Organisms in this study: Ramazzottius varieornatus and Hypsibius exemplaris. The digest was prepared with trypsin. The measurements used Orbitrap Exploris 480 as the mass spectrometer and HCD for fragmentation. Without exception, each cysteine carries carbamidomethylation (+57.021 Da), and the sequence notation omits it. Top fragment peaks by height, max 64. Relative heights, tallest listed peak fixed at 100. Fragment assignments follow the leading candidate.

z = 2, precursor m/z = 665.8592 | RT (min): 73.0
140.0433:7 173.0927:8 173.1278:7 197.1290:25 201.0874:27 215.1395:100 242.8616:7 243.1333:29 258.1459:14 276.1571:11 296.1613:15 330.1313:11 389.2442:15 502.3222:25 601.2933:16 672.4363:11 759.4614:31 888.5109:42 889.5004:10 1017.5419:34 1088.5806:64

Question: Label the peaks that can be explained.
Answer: a2+ 215.1395, y10+ 1088.5806, y8+ 888.5109, y9+ 1017.5419, y7+ 759.4614, b2+ 243.1333, int AE 201.0874, y4+ 502.3222, b3-H2O+ 296.1613, y3+ 389.2442, y2-H2O+ 258.1459, y6+ 672.4363, y2+ 276.1571, int AEE 330.1313, int AE-CO 173.0927

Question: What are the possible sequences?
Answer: EIAEESAVLLEK
Certainty: 0.99

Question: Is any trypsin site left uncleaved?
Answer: None were missed.